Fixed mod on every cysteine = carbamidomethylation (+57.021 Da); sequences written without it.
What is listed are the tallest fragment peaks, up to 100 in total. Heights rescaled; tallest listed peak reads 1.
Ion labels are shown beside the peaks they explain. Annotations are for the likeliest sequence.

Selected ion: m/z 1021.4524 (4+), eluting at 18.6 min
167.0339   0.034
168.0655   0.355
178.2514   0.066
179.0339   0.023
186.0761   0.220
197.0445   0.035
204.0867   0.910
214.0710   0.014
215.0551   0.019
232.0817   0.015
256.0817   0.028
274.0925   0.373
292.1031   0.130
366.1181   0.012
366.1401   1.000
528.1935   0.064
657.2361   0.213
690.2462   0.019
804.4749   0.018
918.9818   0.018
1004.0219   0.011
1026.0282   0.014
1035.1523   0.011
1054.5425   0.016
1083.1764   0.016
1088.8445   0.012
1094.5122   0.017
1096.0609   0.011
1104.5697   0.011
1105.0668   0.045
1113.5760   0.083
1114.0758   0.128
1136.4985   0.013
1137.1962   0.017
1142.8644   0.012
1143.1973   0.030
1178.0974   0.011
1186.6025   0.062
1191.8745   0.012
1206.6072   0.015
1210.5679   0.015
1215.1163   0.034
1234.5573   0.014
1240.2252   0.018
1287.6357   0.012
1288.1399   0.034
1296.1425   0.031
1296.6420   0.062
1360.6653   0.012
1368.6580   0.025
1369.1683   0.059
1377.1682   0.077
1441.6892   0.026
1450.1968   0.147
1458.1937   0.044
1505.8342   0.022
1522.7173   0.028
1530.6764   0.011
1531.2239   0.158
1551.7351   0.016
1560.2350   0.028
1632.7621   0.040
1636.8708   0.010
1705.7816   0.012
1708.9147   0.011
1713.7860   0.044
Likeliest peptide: not identified
Measured neutral mass: 4081.780 Da

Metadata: The sample was taken from Homo sapiens. The protease used was trypsin. The instrument in this experiment was Orbitrap Fusion Lumos; ions were fragmented by HCD.